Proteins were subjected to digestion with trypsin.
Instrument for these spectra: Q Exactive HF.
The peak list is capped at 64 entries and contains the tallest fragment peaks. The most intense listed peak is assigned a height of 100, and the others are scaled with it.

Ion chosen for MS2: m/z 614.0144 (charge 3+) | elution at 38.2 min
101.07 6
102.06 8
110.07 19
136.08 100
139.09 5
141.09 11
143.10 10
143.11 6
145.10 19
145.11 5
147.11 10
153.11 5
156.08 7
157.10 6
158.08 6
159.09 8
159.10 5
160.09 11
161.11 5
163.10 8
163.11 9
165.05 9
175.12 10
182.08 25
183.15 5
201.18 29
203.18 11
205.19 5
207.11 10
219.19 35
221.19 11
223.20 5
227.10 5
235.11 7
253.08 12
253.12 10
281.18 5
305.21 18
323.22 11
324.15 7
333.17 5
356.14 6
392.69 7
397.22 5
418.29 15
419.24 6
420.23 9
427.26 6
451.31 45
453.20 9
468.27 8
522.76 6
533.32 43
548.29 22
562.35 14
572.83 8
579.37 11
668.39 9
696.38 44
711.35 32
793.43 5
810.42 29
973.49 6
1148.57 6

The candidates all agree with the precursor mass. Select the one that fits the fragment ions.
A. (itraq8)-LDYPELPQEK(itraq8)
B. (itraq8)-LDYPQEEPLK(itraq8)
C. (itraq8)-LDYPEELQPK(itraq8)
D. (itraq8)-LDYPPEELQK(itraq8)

The peptide is (itraq8)-LDYPPEELQK(itraq8) (D). Matched b and y ions: 6 for A, 6 for B, 6 for C and 8 for D.

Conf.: secure
Labelled peaks: 136.08 (imm. Y) | 451.31 (y1) | 696.38 (b3) | 533.32 (b2) | 418.29 (b1) | 562.35 (y2-NH3) | 579.37 (y2) | 453.20 (PPEE internal) | 668.39 (a3) | 572.83 (y7^2) | 102.06 (imm. E) | 324.15 (PPE internal) | 1148.57 (b7) | 356.14 (PEE internal) | 101.07 (imm. Q) | 793.43 (b4)